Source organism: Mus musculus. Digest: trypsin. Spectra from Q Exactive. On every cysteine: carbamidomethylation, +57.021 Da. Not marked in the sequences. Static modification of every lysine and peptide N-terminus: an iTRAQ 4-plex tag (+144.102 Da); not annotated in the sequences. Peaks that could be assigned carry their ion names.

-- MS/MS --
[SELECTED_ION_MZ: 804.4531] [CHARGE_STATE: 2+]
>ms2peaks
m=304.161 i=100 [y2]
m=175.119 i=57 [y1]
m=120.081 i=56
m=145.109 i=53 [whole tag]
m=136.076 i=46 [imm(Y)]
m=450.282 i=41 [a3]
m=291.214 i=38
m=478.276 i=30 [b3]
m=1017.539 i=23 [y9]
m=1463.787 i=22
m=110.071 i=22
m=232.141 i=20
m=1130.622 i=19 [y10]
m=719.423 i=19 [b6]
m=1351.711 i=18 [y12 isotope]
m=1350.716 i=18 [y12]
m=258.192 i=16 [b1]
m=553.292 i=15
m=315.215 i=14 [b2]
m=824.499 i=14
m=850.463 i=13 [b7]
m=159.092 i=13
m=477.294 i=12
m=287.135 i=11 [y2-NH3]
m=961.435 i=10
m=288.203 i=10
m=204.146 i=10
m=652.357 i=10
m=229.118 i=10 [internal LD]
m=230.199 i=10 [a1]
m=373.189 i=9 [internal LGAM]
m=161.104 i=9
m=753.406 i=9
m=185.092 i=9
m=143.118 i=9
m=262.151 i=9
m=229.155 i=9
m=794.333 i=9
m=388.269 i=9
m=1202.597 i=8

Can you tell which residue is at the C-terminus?
R, that is, arginine.

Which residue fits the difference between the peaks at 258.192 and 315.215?
Between the peaks lies a gap of 57.023, matching glycine (G), for which the residue mass is 57.021.

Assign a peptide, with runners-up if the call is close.
1) IGYLGAMLLLDER | 99%

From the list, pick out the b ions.
b1, b2, b3, b6 and b7.